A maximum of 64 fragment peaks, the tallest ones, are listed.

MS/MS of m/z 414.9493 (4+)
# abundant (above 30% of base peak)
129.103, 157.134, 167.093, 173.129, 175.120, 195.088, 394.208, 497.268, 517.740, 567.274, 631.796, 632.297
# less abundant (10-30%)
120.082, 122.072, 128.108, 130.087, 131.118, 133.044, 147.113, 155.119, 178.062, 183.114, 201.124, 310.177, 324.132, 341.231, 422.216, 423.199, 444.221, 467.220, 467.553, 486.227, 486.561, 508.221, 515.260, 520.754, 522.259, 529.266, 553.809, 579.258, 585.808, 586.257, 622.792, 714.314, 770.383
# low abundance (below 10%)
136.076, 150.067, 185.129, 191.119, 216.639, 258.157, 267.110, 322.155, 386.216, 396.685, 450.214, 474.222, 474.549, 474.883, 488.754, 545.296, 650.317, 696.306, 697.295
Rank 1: TVGHEVSC[Carbamidomethyl]PEETRR
Chance of being right: 99%
Cleavages seen: 9 of 13
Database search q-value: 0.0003
Organism: Sparus aurata
Measured neutral mass: 1655.768 Da
Annotated peaks:
133.044 immonium C(cam)
173.129 a2
175.120 y1
183.114 b2-H2O
201.124 b2
216.639 y3²⁺
324.132 int GHE
394.208 y6²⁺
423.199 int VGHE
467.220 y11³⁺
467.553 y11³⁺ isotope
474.222 y7²⁺
486.227 y12³⁺
486.561 y12³⁺ isotope
517.740 y8²⁺
567.274 y9²⁺
622.792 y10-H2O²⁺
631.796 y10²⁺
632.297 y10²⁺ isotope
770.383 y6-NH3

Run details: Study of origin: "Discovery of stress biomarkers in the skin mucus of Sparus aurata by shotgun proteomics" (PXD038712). Species: Sparus aurata. Sample conditions: material: skin mucus; treatment: hypoxia. The digesting enzyme was trypsin. Acquired on Q Exactive.